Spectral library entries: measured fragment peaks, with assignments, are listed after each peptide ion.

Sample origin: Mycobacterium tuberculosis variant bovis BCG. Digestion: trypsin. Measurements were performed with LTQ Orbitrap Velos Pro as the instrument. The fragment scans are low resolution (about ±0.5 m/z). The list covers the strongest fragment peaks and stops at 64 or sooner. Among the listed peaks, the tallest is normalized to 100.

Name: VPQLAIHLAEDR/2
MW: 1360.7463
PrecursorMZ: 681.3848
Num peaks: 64
226.13 5
290.13 10 y(2)
339.26 8
410.29 9 a(4)
419.24 5 y(3)
438.38 5 b(4)
481.36 3 a(5)
490.27 13 y(4)
491.33 3
509.37 9 b(5)
519.47 3 y(9)++
523.38 5
574.70 27
575.36 7
583.54 10 y(10)++
594.39 4
603.34 17 y(5)
604.34 4
605.42 4
609.90 4
614.58 4
622.48 14 b(6)
623.45 6 b(6) M+1
629.37 7
632.07 100 y(11)++
633.31 10
634.37 3
642.91 3
649.65 4
652.38 4
659.56 5
660.56 3
662.74 4
663.56 7
664.40 6
665.39 3
669.22 3
671.65 9
672.58 25 p-H2O++
728.43 10
729.50 6
731.50 3 a(7)
740.42 42 y(6)
741.40 12 y(6) M+1
759.52 10 b(7)
760.52 4 b(7) M+1
844.44 4
853.52 30 y(7)
854.49 10 y(7) M+1
857.19 6
872.64 12 b(8)
873.59 5 b(8) M+1
875.24 5
924.55 33 y(8)
925.51 13 y(8) M+1
943.61 6 b(9)
1037.64 19 y(9)
1038.66 9 y(9) M+1
1072.65 11 b(10)
1073.67 4 b(10) M+1
1165.69 10 y(10)
1166.67 5 y(10) M+1
1187.64 6 b(11)
1188.66 4 b(11) M+1
Match confidence: 99%

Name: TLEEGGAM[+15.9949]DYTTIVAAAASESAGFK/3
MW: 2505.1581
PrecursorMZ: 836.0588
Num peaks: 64
351.23 9 y(3)
422.25 11 y(4)
509.28 16 y(5)
625.39 7
634.49 7 b(12)-H2O++
638.33 46 y(6)
639.43 16 y(6) M+1
690.99 54 b(13)-H2O++
699.97 24 b(13)++
707.35 10 y(7)-H2O
725.48 61 y(7)
726.40 20 y(7) M+1
749.49 70 b(14)++
750.43 8
758.71 9
778.40 8 y(8)-H2O
785.05 92 b(15)++
786.00 11
796.41 62 y(8)
797.46 24 y(8) M+1
811.51 13 b(16)-H2O++
818.42 8
820.59 65 b(16)++
821.42 9
822.71 8
824.38 17
849.51 7 y(9)-H2O
856.08 86 b(17)++
857.05 13
867.52 43 y(9)
868.44 17 y(9) M+1
891.65 100 b(18)++
892.54 20
920.41 7 b(9)
921.51 6
926.23 13 b(19)-H2O++
935.19 53 b(19)++
935.97 12
938.46 27 y(10)
939.52 11 y(10) M+1
959.17 7
990.71 25 b(20)-H2O++
991.61 8
999.75 9 b(20)++
1009.59 25 y(11)
1010.60 7 y(11) M+1
1033.82 7
1043.21 24 b(21)++
1069.65 40 b(22)-H2O++
1070.40 14
1078.82 12 b(22)++
1083.42 6 b(10)
1098.81 6
1107.16 22 b(23)++
1108.02 7
1108.71 10 y(12)
1109.73 7 y(12) M+1
1180.81 56 b(24)++
1181.57 16
1267.57 7 b(12)-H2O
1285.64 9 b(12)
1398.71 14 b(13)
1399.68 7 b(13) M+1
1497.69 7 b(14)
Match confidence: 99%

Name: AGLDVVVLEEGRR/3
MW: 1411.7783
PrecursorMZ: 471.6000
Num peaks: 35
197.15 2
229.11 2
242.10 4 b(3)
333.31 1
334.22 1
357.20 5 b(4)
358.20 1 b(4) M+1
361.19 1
362.20 1
380.34 2
429.00 25 y(11)+++
429.90 9
438.28 2
443.31 1
448.00 2
453.22 2
454.18 2
455.41 1
456.34 5 b(5)
457.26 1 b(5) M+1
462.01 2
479.48 14 y(8)++
528.96 27 y(9)++
555.44 1
579.44 3
580.33 5
581.30 1
586.53 100 y(10)++
587.36 4
634.11 1
643.10 68 y(11)++
643.91 3
671.60 70 y(12)++
672.42 2
736.43 2
Match confidence: 99%

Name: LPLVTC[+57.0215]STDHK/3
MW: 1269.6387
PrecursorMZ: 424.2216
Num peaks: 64
143.04 13 y(2)++
183.18 4 a(2)
197.16 4
200.15 2
211.12 7 b(2)
214.03 2
225.15 2
228.12 2
242.13 48
243.14 7
249.06 2
270.15 20
271.24 2
284.12 2 y(2)
313.18 2
341.31 2
361.25 5
362.15 3
369.14 2
370.30 2
371.21 2
373.41 3
374.54 3
379.15 2
380.67 4
386.58 76 b(7)++ or y(10)+++
387.23 2
388.07 4
392.31 6
401.40 25
402.33 3
405.51 4
406.27 7
412.21 9
414.83 37
415.74 3
417.41 2
435.25 3
453.50 9
454.26 5
474.12 7
474.79 2
476.30 3
486.28 3
500.22 2 y(4)
501.42 2
506.28 8
510.37 18
511.33 3
521.93 4
530.85 45 y(9)++
563.07 2
570.35 7
577.32 100
578.32 28
579.39 81 y(10)++
587.33 3 y(5)
605.40 2
619.43 6
620.45 2
676.40 16
677.36 5
848.38 2 y(7)
874.36 2
Match confidence: 99%

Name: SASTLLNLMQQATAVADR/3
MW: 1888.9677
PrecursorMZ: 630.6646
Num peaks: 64
290.13 6 y(2)
361.29 18 y(3)
442.29 9 b(5)-H2O or y(4)-H2O
460.30 47 y(4) or b(5)
461.36 6
471.29 6 y(9)-H2O++
480.47 7 y(9)++
485.40 8
516.35 25
531.35 25 y(5)
532.36 6 y(5) M+1
537.25 16
545.71 12 y(10)++
550.61 6
555.43 13 b(6)-H2O
572.27 28
573.37 22
585.37 6 b(11)-H2O++
588.48 7
593.56 9 y(11)-H2O++
594.50 16 b(11)++
599.19 7
602.20 16
603.14 11
607.69 8
609.73 11
612.69 52
613.44 27
614.50 7
615.61 18
616.43 7
618.96 100
619.80 7
621.08 10 b(12)-H2O++
622.02 15
650.57 36 y(12)-H2O++
659.48 20 y(12)++ or a(7)
671.56 9 b(13)-H2O++
680.35 16 b(13)++
688.62 10
695.48 12
698.22 8
703.71 21
704.63 6
707.17 86 b(14)-H2O++ or y(13)-H2O++
716.06 31 y(13)++ or b(14)++
763.69 9
764.78 7
765.61 22 b(15)++
772.86 7
783.52 9 b(8)-NH3
792.51 14
800.67 22
801.48 10
813.69 6
823.22 6 y(15)++
825.60 6
831.54 9 y(8)
842.57 15
857.68 13 y(16)-H2O++
858.85 9
859.55 7
867.10 6
1099.70 6
Match confidence: 99%